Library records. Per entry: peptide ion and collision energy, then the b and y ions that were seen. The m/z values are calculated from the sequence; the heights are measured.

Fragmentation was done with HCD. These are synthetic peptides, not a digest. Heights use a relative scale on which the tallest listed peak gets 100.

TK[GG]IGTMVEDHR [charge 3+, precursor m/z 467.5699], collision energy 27
556.247 [100] (y4)
312.178 [74] (y2)
655.316 [59] (y5)
746.387 [51] (b6)
529.258 [38] (y9++)
615.346 [35] (b5)
472.716 [25] (y8++)
175.119 [23] (y1)
427.205 [23] (y3)
328.162 [14] (y5++)
344.193 [12] (b2)
786.356 [11] (y6)
393.682 [10] (y6++)
944.425 [10] (y8)
278.627 [9] (y4++)
457.277 [9] (b3)
845.455 [6] (b7)
444.206 [5] (y7++)
514.298 [5] (b4)
650.327 [5] (y10++)
156.593 [3] (y2++)

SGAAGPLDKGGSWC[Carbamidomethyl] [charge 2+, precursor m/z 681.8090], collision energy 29
216.098 [100] (b3)
1019.461 [100] (y9)
1076.483 [96] (y10)
179.048 [76] (y1)
344.156 [31] (b5)
809.325 [29] (y7)
510.234 [28] (y9++)
1147.520 [28] (y11)
145.061 [26] (b2)
287.135 [23] (b4)
998.490 [18] (b12)
365.128 [14] (y2)
538.745 [14] (y10++)
922.409 [11] (y8)
1184.569 [11] (b13)
554.293 [6] (b7)
574.264 [5] (y11++)
911.458 [5] (b11)

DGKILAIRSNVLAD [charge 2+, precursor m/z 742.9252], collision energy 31
1071.616 [100] (y10)
414.235 [98] (b4)
584.346 [66] (b11++)
958.532 [64] (y9)
1184.700 [53] (y11)
301.151 [52] (b3)
640.888 [34] (b12++)
527.319 [33] (b5)
534.812 [31] (b10++)
887.495 [29] (y8)
1167.684 [25] (b11)
867.541 [21] (b8)
676.406 [20] (b13++)
598.356 [19] (b6)
774.410 [19] (y7)
205.082 [18] (y2)
318.166 [9] (y3)
1068.616 [9] (b10)
1280.769 [9] (b12)
711.440 [8] (b7)
656.901 [6] (y12++)
134.045 [5] (y1)
685.412 [5] (y13++)
434.274 [3] (b8++)
173.056 [2] (b2)
954.573 [2] (b9)
477.790 [1] (b9++)

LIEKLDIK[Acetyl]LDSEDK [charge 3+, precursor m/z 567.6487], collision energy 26
737.885 [100] (y12++)
706.325 [40] (y6)
794.427 [39] (y13++)
593.241 [25] (y5)
227.175 [15] (b2)
825.508 [14] (b7)
876.431 [14] (y7)
712.424 [12] (b6)
478.214 [11] (y4)
673.364 [11] (y11++)
1104.542 [10] (y9)
1217.626 [10] (y10)
262.140 [8] (y2)
438.719 [8] (y7++)
498.310 [8] (b8++)
995.614 [7] (b8)
147.113 [5] (y1)
484.313 [4] (b4)
989.515 [4] (y8)
353.666 [2] (y6++)
495.261 [2] (y8++)
597.397 [2] (b5)

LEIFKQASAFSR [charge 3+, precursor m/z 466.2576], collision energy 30
766.384 [100] (y7)
243.134 [91] (b2)
447.743 [77] (y8++)
638.326 [77] (y6)
521.277 [58] (y9++)
567.289 [54] (y5)
642.341 [48] (y11++)
577.819 [47] (y10++)
409.219 [34] (y3)
480.257 [33] (y4)
894.479 [30] (y8)
262.151 [14] (y2)
1041.548 [9] (y9)
175.119 [8] (y1)
356.218 [5] (b3)
503.286 [4] (b4)
631.381 [4] (b5)
205.113 [3] (y3++)
240.632 [3] (y4++)
759.440 [3] (b6)

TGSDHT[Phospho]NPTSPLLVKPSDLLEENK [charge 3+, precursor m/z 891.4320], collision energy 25
1044.521 [100] (y9)
797.956 [44] (y14++)
940.522 [36] (y17++)
701.306 [26] (b13++)
586.812 [24] (y10++)
1172.616 [21] (y10)
863.414 [20] (b16++)
261.156 [19] (y2)
997.544 [17] (y18++)
644.764 [16] (b12++)
750.840 [16] (b14++)
793.251 [15] (b7)
1206.570 [15] (b22++)
745.409 [14] (y6)
636.346 [12] (y11++)
1263.592 [12] (b23++)
1500.673 [12] (b14)
1271.684 [11] (y11)
147.113 [10] (y1)
498.194 [10] (b5)
1078.384 [10] (b10)
964.443 [9] (b18++)
1401.605 [9] (b13)
390.198 [8] (y3)
519.241 [8] (y4)
991.352 [7] (b9)
679.208 [6] (b6)

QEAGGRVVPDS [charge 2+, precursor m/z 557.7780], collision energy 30
258.108 [100] (b2)
318.130 [89] (y3)
857.448 [44] (y9)
797.426 [25] (b8)
329.146 [24] (b3)
443.188 [23] (b5)
106.050 [7] (y1)
986.490 [4] (y10)
221.077 [3] (y2)
698.358 [3] (b7)
417.198 [2] (y4)
729.389 [2] (y7)
399.217 [1] (b8++)

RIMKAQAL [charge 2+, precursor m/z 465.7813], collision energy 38
401.233 [100] (b3)
529.328 [35] (b4)
132.102 [27] (y1)
600.365 [27] (b5)
300.686 [23] (b5++)
728.424 [16] (b6)
402.235 [15] (y4)
203.139 [13] (y2)
270.192 [9] (b2)
530.330 [9] (y5)
364.715 [8] (b6++)
400.234 [5] (b7++)
265.168 [2] (b4++)
799.461 [2] (b7)

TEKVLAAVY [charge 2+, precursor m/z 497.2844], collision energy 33
182.081 [100] (y1)
713.419 [69] (b7)
642.382 [20] (b6)
281.150 [16] (y2)
458.261 [14] (b4)
812.488 [14] (b8)
571.345 [8] (b5)
231.098 [5] (b2)
359.193 [5] (b3)
357.213 [4] (b7++)
321.695 [2] (b6++)
763.471 [2] (y7)